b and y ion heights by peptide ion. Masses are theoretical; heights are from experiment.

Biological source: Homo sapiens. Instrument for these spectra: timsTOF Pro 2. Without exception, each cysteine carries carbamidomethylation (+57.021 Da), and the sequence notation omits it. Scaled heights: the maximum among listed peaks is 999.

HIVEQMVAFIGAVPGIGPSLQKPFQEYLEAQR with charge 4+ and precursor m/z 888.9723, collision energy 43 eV
374.215 ... 323 = y3
419.218 ... 261 = b7^2+
454.727 ... 350 = y7^2+
454.737 ... 308 = b8^2+
479.261 ... 246 = b4
503.257 ... 169 = y4
528.271 ... 276 = b9^2+
584.813 ... 231 = b10^2+
607.320 ... 144 = b5
613.324 ... 201 = b11^2+
616.341 ... 204 = y5
648.842 ... 176 = b12^2+
704.865 ... 358 = y11^2+
738.360 ... 281 = b6
779.405 ... 57 = y6
825.436 ... 72 = y13^2+
837.429 ... 226 = b7
868.952 ... 216 = y14^2+
908.447 ... 134 = y7
908.466 ... 656 = b8
917.478 ... 191 = y15^2+
945.989 ... 308 = y16^2+
1002.531 ... 142 = y17^2+
1009.051 ... 22 = b20^2+
1031.042 ... 174 = y18^2+
1036.506 ... 77 = y8
1055.534 ... 251 = b9
1079.568 ... 999 = y19^2+
1129.102 ... 234 = y20^2+
1168.618 ... 75 = b10
1193.132 ... 149 = y22^2+
1225.640 ... 179 = b11
1280.627 ... 62 = y10
1296.677 ... 147 = b12
1358.726 ... 318 = y25^2+
1408.722 ... 134 = y11

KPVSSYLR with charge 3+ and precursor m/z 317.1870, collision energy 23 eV
288.203 ... 999 = y2
451.266 ... 759 = y3
499.287 ... 599 = b5
538.298 ... 807 = y4
625.330 ... 360 = y5

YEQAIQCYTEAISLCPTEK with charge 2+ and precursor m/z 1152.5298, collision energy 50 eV
421.172 ... 605 = b3
474.256 ... 605 = y4
492.209 ... 313 = b4
605.293 ... 646 = b5
634.286 ... 666 = y5
733.352 ... 818 = b6
747.371 ... 444 = y6
834.403 ... 999 = y7
893.382 ... 999 = b7
947.487 ... 323 = y8
1018.524 ... 333 = y9
1056.446 ... 515 = b8
1147.566 ... 818 = y10
1286.536 ... 636 = b10
1357.573 ... 717 = b11
1411.677 ... 293 = y12
1470.657 ... 706 = b12
1571.708 ... 303 = y13
1670.773 ... 272 = b14
1699.767 ... 222 = y14

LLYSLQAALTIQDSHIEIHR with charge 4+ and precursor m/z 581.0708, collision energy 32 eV
227.175 ... 785 = b2
390.239 ... 690 = b3
402.727 ... 857 = y6^2+
425.262 ... 381 = y3
446.243 ... 864 = y7^2+
503.757 ... 682 = y8^2+
554.305 ... 357 = y4
567.786 ... 539 = y9^2+
590.355 ... 571 = b5
624.328 ... 531 = y10^2+
667.389 ... 412 = y5
674.852 ... 872 = y11^2+
718.413 ... 452 = b6
731.394 ... 777 = y12^2+
766.913 ... 999 = y13^2+
789.451 ... 769 = b7
802.431 ... 698 = y14^2+
804.448 ... 571 = y6
860.488 ... 539 = b8
866.460 ... 737 = y15^2+
891.480 ... 444 = y7
966.518 ... 610 = y17^2+
1006.506 ... 507 = y8
1134.565 ... 650 = y9
1348.697 ... 222 = y11

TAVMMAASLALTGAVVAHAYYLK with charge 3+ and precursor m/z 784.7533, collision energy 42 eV
260.197 ... 638 = y2
272.160 ... 876 = b3
329.184 ... 366 = y5^2+
397.713 ... 722 = y6^2+
403.201 ... 445 = b4
423.260 ... 504 = y3
532.300 ... 539 = y9^2+
534.241 ... 346 = b5
586.324 ... 638 = y4
596.330 ... 292 = y11^2+
605.279 ... 247 = b6
646.854 ... 356 = y12^2+
657.361 ... 346 = y5
676.316 ... 490 = b7
703.396 ... 524 = y13^2+
738.914 ... 618 = y14^2+
763.348 ... 351 = b8
794.420 ... 509 = y6
795.456 ... 228 = y15^2+
838.972 ... 495 = y16^2+
865.457 ... 490 = y7
874.491 ... 559 = y17^2+
876.432 ... 208 = b9
910.009 ... 935 = y18^2+
947.469 ... 420 = b10
964.525 ... 999 = y8
965.500 ... 228 = b20^2+
975.529 ... 554 = y19^2+
1041.050 ... 371 = y20^2+
1063.594 ... 336 = y9
1134.631 ... 406 = y10
1161.601 ... 223 = b12
1191.652 ... 811 = y11
1218.622 ... 45 = b13
1292.700 ... 396 = y12
1405.784 ... 129 = y13
1476.821 ... 391 = y14

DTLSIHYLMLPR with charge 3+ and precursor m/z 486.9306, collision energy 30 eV
272.172 ... 387 = y2
385.256 ... 279 = y3
465.255 ... 787 = y7^2+
516.296 ... 449 = y4
521.797 ... 483 = y8^2+
565.313 ... 305 = y9^2+
621.855 ... 274 = y10^2+
629.380 ... 742 = y5
642.836 ... 296 = b11^2+
792.444 ... 999 = y6
830.404 ... 144 = b7
929.503 ... 169 = y7
1042.587 ... 110 = y8
1129.619 ... 31 = y9

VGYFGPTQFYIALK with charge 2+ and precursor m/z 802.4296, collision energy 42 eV
260.197 ... 783 = y2
320.160 ... 590 = b3
444.318 ... 919 = y4
467.229 ... 931 = b4
607.381 ... 908 = y5
754.450 ... 693 = y6
983.556 ... 375 = y8
1080.609 ... 999 = y9
1137.630 ... 738 = y10
1284.699 ... 522 = y11

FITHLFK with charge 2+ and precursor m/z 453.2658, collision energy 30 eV
294.181 ... 605 = y2
407.265 ... 378 = y3
499.266 ... 490 = b4
544.324 ... 613 = y4
612.350 ... 645 = b5
645.372 ... 999 = y5
758.456 ... 334 = y6

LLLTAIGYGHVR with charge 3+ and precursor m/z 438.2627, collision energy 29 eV
227.175 ... 131 = b2
274.187 ... 11 = y2
316.169 ... 84 = y5^2+
344.680 ... 106 = y6^2+
401.222 ... 121 = y7^2+
411.246 ... 110 = y3
436.741 ... 104 = y8^2+
441.307 ... 51 = b4
468.268 ... 294 = y4
487.264 ... 124 = y9^2+
543.806 ... 156 = y10^2+
631.331 ... 198 = y5
688.353 ... 999 = y6
801.437 ... 428 = y7
872.474 ... 317 = y8
973.521 ... 98 = y9
1086.605 ... 28 = y10

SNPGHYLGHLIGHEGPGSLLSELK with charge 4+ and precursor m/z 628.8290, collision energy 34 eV
260.197 ... 204 = y2
295.181 ... 333 = y5^2+
356.156 ... 596 = b4
389.239 ... 357 = y3
395.239 ... 505 = y7^2+
472.277 ... 999 = y9^2+
476.271 ... 313 = y4
482.225 ... 482 = b9^2+
493.215 ... 161 = b5
500.787 ... 274 = y10^2+
538.767 ... 392 = b10^2+
565.309 ... 360 = y11^2+
589.356 ... 533 = y5
633.838 ... 458 = y12^2+
662.349 ... 411 = y13^2+
692.349 ... 337 = b13^2+
702.440 ... 592 = y6
718.891 ... 345 = y14^2+
775.433 ... 490 = y15^2+
785.381 ... 494 = b15^2+
789.472 ... 423 = y7
826.384 ... 212 = b8
833.908 ... 259 = b16^2+
843.962 ... 200 = y16^2+
846.493 ... 596 = y8
862.419 ... 517 = b17^2+
872.473 ... 384 = y17^2+
905.935 ... 302 = b18^2+
929.015 ... 266 = y18^2+
943.546 ... 270 = y9
963.443 ... 133 = b9
1000.567 ... 219 = y10
1010.547 ... 176 = y19^2+
1076.527 ... 176 = b10
1079.076 ... 498 = y20^2+
1129.610 ... 274 = y11
1183.598 ... 157 = b23^2+
1189.611 ... 149 = b11
1246.633 ... 266 = b12
1323.690 ... 482 = y13